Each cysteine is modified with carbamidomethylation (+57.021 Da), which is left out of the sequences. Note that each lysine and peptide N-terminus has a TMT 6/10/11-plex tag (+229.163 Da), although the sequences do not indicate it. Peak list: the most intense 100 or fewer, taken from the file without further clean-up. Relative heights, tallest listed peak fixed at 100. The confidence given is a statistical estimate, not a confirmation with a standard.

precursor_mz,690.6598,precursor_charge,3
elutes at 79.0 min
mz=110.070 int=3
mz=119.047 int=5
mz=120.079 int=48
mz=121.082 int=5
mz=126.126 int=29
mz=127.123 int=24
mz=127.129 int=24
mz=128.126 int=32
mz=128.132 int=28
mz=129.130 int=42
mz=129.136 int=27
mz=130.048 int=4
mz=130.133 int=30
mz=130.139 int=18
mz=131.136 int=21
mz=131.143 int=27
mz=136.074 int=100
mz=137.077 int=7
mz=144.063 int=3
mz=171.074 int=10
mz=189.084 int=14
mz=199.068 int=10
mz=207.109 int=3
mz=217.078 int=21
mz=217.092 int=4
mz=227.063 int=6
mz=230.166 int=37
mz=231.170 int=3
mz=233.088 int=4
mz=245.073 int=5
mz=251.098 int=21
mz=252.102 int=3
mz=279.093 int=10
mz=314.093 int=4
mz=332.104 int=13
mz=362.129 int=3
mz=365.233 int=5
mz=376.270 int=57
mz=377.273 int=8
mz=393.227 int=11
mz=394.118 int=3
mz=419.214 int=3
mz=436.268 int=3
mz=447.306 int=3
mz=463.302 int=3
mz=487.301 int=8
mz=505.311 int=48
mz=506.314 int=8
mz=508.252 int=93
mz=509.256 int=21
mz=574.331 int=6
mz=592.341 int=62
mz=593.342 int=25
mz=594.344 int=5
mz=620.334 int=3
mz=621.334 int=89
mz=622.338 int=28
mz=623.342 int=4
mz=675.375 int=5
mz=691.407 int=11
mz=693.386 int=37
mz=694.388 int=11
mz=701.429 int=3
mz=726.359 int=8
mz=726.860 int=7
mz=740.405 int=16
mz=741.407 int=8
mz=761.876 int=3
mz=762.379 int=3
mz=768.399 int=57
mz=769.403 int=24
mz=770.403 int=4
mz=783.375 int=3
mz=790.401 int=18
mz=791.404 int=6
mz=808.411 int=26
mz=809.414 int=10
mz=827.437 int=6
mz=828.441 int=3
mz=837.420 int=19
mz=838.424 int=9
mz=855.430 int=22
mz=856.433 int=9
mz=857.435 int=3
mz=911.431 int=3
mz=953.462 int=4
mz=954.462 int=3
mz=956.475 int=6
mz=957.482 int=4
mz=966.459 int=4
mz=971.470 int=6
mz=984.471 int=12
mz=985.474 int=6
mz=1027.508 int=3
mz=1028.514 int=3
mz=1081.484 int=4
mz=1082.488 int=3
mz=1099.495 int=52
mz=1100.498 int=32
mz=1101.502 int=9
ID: YDLFSEDYDTSEK [99%]
Modified residues: only the fixed ones | Calculated monoisotopic mass: 2068.9883 Da | Error: -14.8 ppm | Explained intensity: 95% | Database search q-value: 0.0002 | Protein: Synaptojanin-1 (Synj1, Q8CHC4) | Precursor neutral mass: 2068.958 Da
Assignments:
* 120.079 = imm(F)
* 121.082 = imm(F) M+1
* 126.126 = reporter ion
* 127.123 = reporter ion
* 127.129 = reporter ion
* 128.126 = reporter ion
* 128.132 = reporter ion
* 129.130 = reporter ion
* 129.136 = reporter ion
* 130.133 = reporter ion
* 130.139 = reporter ion
* 131.136 = reporter ion
* 131.143 = reporter ion
* 136.074 = imm(Y)
* 137.077 = imm(Y) M+1
* 171.074 = internal TS-H2O
* 189.084 = internal TS
* 199.068 = internal SE-H2O
* 217.078 = internal SE
* 227.063 = internal ED-H2O
* 230.166 = intact tag
* 231.170 = intact tag M+1
* 245.073 = internal ED
* 251.098 = internal DY-CO
* 252.102 = internal DY-CO M+1
* 279.093 = internal DY
* 314.093 = internal SED-H2O
* 332.104 = internal SED
* 365.233 = a1
* 376.270 = y1
* 377.273 = y1 M+1
* 393.227 = b1
* 394.118 = internal DYD
* 487.301 = y2-H2O
* 505.311 = y2
* 506.314 = y2 M+1
* 508.252 = b2
* 509.256 = b2 M+1
* 574.331 = y3-H2O
* 592.341 = y3
* 593.342 = y3 M+1
* 594.344 = y3 M+2
* 621.334 = b3
* 622.338 = b3 M+1
* 623.342 = b3 M+2
* 675.375 = y4-H2O
* 693.386 = y4
* 694.388 = y4 M+1
* 740.405 = a4
* 741.407 = a4 M+1
* 768.399 = b4
* 769.403 = b4 M+1
* 770.403 = b4 M+2
* 790.401 = y5-H2O
* 791.404 = y5-H2O M+1
* 808.411 = y5
* 809.414 = y5 M+1
* 827.437 = a5
* 828.441 = a5 M+1
* 837.420 = b5-H2O
* 838.424 = b5-H2O M+1
* 855.430 = b5
* 856.433 = b5 M+1
* 857.435 = b5 M+2
* 953.462 = y6-H2O
* 954.462 = y6-H2O M+1
* 956.475 = a6
* 957.482 = a6 M+1
* 966.459 = b6-H2O
* 971.470 = y6
* 984.471 = b6
* 985.474 = b6 M+1
* 1081.484 = b7-H2O
* 1082.488 = b7-H2O M+1
* 1099.495 = b7
* 1100.498 = b7 M+1
* 1101.502 = b7 M+2

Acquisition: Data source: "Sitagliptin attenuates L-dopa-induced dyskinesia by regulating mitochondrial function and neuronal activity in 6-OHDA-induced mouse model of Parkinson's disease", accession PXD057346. Species of origin: Mus musculus. Digestion enzyme: trypsin. The instrument was Orbitrap Exploris 240, and the fragmentation method was HCD.